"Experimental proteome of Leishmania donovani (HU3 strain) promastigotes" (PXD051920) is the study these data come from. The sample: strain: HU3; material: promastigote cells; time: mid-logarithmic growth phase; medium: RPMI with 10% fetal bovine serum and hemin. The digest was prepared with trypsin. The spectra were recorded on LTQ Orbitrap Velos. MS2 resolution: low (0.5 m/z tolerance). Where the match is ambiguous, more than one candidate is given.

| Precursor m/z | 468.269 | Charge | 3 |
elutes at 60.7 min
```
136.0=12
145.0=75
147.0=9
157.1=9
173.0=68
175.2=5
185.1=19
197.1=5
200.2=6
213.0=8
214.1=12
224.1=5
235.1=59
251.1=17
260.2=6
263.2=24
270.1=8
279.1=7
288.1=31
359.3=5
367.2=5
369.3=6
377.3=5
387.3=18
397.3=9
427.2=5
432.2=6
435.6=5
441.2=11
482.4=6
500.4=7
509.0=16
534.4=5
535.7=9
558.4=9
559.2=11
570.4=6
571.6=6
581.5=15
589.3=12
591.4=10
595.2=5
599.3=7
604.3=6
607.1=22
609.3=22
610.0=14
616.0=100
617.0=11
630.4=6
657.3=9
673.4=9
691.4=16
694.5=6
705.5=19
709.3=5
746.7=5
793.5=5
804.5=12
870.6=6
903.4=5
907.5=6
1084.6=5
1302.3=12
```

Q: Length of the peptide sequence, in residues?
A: 13 amino acid residues.

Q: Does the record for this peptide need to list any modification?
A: No, there is none to report.

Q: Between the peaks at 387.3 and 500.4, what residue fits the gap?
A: The spacing of 113.1 matches leucine or isoleucine (L/I), whose residue mass is 113.1.

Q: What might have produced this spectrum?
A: TADVLVVNGHHIK
Chance of being right: 0.99

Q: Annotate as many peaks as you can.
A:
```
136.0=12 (?)
145.0=75 (a2)
147.0=9 (y1)
157.1=9 (?)
173.0=68 (b2)
175.2=5 (?)
185.1=19 (?)
197.1=5 (?)
200.2=6 (?)
213.0=8 (?)
214.1=12 (?)
224.1=5 (?)
235.1=59 (?)
251.1=17 (?)
260.2=6 (?)
263.2=24 (?)
270.1=8 (b3-H2O)
279.1=7 (?)
288.1=31 (b3)
359.3=5 (a4)
367.2=5 (?)
369.3=6 (b4-H2O)
377.3=5 (?)
387.3=18 (b4)
397.3=9 (y3)
427.2=5 (?)
432.2=6 (?)
435.6=5 (?)
441.2=11 (?)
482.4=6 (b5-H2O)
500.4=7 (b5)
509.0=16 (y9^2)
534.4=5 (y4)
535.7=9 (?)
558.4=9 (y10^2)
559.2=11 (?)
570.4=6 (?)
571.6=6 (?)
581.5=15 (b6-H2O)
589.3=12 (?)
591.4=10 (y5)
595.2=5 (?)
599.3=7 (b6)
604.3=6 (?)
607.1=22 (y11-H2O^2)
609.3=22 (?)
610.0=14 (?)
616.0=100 (y11^2)
617.0=11 (?)
630.4=6 (?)
657.3=9 (?)
673.4=9 (?)
691.4=16 (?)
694.5=6 (?)
705.5=19 (y6)
709.3=5 (?)
746.7=5 (?)
793.5=5 (?)
804.5=12 (y7)
870.6=6 (?)
903.4=5 (y8)
907.5=6 (?)
1084.6=5 (?)
1302.3=12 (?)
```

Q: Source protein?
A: Glyceraldehyde-3-phosphate dehydrogenase (CGC21_36200, E9BM42), residues 75 to 87; the same sequence is also encoded elsewhere (other genes: 1).